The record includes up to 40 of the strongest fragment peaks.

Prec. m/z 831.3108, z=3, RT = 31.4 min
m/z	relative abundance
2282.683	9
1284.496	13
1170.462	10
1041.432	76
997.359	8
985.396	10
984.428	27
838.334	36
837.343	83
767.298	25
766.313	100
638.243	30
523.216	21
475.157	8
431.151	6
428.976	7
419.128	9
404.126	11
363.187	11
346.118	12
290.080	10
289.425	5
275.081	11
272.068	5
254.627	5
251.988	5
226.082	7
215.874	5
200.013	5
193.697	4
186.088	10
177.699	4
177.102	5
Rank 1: GQC(cam)EEGQC(cam)VC(cam)NEGFAGADC(cam)SEK
Assignment confidence: secure, 99%
PTMs: carbamidomethylation on C3, carbamidomethylation on C8, carbamidomethylation on C10 and carbamidomethylation on C19; Monoisotopic mass: 2490.9145 Da; Precursor mass error: -1.6 ppm; Taxon: Mus musculus; Observed mass: 2490.911 Da; Stretches of unproven order: G1-Q2, E5-C10, G16-A17, S20-K22
Fragment matches: 186.088 [b2], 272.068 [int(C(cam)E-H2O)], 275.081 [int(C(cam)N)], 290.080 [int(C(cam)E)], 346.118 [b3], 363.187 [y3], 404.126 [int(C(cam)NE)], 475.157 [b4], 523.216 [y4], 638.243 [y5], 766.313 [y7], 837.343 [y8], 984.428 [y9], 1041.432 [y10], 1170.462 [y11], 1284.496 [y12]

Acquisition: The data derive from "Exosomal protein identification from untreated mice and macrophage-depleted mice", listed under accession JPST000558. The sample was obtained from Mus musculus. Conditions of this sample: material: plasma-derived exosomes; treatment: untreated. For digestion, trypsin was used. Spectra were acquired on Q Exactive.